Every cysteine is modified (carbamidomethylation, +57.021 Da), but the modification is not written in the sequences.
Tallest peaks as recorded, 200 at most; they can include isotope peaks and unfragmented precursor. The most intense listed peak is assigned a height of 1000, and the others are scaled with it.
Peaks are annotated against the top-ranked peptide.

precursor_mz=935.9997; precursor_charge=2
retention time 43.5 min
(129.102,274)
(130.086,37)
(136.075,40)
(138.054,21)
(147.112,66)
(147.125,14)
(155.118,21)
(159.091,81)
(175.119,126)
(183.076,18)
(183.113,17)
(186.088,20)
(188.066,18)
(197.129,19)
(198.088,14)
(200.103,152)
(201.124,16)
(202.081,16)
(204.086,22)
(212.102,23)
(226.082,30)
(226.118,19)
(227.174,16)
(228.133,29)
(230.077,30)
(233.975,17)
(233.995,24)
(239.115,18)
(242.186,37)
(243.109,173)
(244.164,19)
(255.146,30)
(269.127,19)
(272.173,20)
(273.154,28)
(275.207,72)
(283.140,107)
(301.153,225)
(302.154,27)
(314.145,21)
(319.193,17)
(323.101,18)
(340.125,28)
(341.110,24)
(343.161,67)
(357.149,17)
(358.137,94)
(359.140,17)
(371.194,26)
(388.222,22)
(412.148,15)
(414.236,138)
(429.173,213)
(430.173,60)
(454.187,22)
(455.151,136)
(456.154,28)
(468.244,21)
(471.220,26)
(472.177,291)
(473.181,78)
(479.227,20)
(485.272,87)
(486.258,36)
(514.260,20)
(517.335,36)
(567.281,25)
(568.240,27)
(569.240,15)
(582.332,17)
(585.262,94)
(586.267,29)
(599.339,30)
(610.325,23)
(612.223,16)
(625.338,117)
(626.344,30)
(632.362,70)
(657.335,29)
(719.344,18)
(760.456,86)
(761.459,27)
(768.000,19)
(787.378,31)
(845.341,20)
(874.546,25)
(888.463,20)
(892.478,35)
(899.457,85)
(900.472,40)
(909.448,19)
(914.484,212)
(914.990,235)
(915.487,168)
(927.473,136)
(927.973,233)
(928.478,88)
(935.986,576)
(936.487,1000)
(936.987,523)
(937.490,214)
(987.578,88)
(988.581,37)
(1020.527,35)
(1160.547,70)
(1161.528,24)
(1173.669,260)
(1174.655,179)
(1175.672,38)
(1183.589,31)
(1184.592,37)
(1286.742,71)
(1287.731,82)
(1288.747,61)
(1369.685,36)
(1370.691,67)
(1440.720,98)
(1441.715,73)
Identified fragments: 129.102 y1-H2O, 130.086 y1-NH3, 147.112 y1, 159.091 imm. W, 226.082 b2-NH3, 243.109 b2, 275.207 y2, 340.125 b3-NH3, 343.161 int NDL, 357.149 b3, 358.137 int QND, 359.140 int QND+i, 455.151 b4-NH3, 456.154 b4-NH3+i, 471.220 int QNDL, 472.177 b4, 473.181 b4+i, 486.258 int IKDE, 517.335 y4, 568.240 b5-NH3, 569.240 b5-NH3+i, 585.262 b5, 586.267 b5+i, 632.362 y5, 760.456 y6, 761.459 y6+i, 987.578 y8, 988.581 y8+i, 1173.669 y9, 1286.742 y10
Leading candidate: (+43.01)-AQNDLIWNIKDELKK, probability 0.90
PTMs: carbamylation on the N-terminus; Molecular formula: C83H135N23O26; Mass error: -5.3 ppm; Protein match: Poly [ADP-ribose] polymerase 1 (PARP1, P09874); Taxon: Homo sapiens; Residues whose order the peaks leave open: A1-Q2, N8-I9, E12-L13

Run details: The biological material was derived from Homo sapiens. Conditions of this sample: material: lung tissue; clinical group: lung squamous cell carcinoma tumor; method: label-free LC-MS/MS, Q Exactive, basic reversed-phase fractionation; fraction: bRPLC fraction 12. Digestion of the proteins employed trypsin. The data were collected using HCD fragmentation.